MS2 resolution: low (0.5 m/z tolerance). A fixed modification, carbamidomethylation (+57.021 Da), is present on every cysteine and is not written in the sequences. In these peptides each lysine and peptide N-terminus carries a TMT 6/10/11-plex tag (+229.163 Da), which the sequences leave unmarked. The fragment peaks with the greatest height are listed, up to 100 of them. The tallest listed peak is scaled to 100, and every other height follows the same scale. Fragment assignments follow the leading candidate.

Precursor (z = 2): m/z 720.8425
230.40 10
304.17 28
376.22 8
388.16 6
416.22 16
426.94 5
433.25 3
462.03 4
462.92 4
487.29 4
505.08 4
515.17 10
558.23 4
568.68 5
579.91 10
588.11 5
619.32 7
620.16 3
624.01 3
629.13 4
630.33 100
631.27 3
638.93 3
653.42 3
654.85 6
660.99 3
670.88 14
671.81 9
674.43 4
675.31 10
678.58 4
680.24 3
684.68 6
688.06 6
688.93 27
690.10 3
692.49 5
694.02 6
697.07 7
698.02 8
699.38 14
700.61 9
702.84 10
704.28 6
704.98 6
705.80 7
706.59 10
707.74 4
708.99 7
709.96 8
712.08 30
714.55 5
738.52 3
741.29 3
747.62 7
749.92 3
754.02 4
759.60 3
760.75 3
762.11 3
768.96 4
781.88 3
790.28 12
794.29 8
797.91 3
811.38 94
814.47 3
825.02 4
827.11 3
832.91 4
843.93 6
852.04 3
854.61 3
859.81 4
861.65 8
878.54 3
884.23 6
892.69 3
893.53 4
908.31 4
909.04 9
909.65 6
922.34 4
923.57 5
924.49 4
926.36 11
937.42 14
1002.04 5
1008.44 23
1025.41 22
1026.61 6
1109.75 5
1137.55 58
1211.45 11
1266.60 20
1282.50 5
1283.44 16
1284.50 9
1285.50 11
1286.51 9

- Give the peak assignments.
  304.17 y2, 433.25 y3, 811.38 y6, 926.36 y7, 1025.41 y8, 416.22 b1, 515.17 b2, 630.33 b3, 790.28 b4, 937.42 b5, 1008.44 b6, 1137.55 b7, 1266.60 b8, 794.29 y6-NH3, 908.31 y7-H2O, 388.16 a1, 712.08 p-H2O²⁺, 631.27 b3 iso1, 1026.61 y8 iso1

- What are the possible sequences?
  WVDCFAEER, probability 99%

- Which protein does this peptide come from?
  Histone acetyltransferase type B catalytic subunit (HAT1, Q12341), residues 104 to 112.

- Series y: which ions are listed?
  y2, y3, y6, y7 and y8.